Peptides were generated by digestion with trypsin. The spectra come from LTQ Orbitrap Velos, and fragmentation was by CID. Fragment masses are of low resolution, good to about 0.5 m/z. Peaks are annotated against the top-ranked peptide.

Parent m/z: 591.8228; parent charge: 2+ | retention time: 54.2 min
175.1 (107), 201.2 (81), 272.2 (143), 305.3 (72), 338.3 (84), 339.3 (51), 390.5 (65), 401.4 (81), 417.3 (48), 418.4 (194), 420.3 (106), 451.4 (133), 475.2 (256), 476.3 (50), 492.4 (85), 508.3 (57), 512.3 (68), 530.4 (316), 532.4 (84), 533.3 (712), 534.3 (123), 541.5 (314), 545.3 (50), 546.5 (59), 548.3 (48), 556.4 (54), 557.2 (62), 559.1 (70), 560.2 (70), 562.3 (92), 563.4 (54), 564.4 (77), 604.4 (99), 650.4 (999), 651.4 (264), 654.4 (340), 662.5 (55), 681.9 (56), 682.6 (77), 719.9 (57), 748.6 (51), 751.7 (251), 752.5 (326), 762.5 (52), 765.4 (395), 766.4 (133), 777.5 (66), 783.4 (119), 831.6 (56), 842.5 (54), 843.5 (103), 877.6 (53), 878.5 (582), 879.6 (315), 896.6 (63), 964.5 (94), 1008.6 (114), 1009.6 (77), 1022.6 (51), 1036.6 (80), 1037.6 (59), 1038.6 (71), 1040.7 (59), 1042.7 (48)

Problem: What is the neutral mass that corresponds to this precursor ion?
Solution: 1181.631 Da, where the mass equals 2 times (m/z − 1.00728).

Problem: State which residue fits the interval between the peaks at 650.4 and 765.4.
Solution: Gap: 115.0 | Match: aspartate (D) | Residue mass: 115.0

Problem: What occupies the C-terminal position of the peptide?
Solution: It is arginine (R).

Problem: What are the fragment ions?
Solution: 175.1 -> y1, 650.4 -> y5, 765.4 -> y6, 418.4 -> b1, 533.3 -> b2, 604.4 -> b3, 1008.6 -> b6, 562.3 -> y4-17, 390.5 -> a1, 534.3 -> b2 13C, 651.4 -> y5 13C, 766.4 -> y6 13C, 1009.6 -> b6 13C

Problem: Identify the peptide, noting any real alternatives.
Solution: {"(itraq8)-LDAFQER": "high"}

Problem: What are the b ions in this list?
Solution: b1, b2, b3 and b6.

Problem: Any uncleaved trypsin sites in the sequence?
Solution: Count: 0.

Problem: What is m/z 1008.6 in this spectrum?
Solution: The annotation at m/z 1008.6 is b6, which stands for the first 6 residues (LDAFQE), charge 1+.

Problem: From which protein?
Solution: Scaffold attachment factor B2 (Safb2, A0A8I6AJV7, Rattus norvegicus), residues 695 to 701.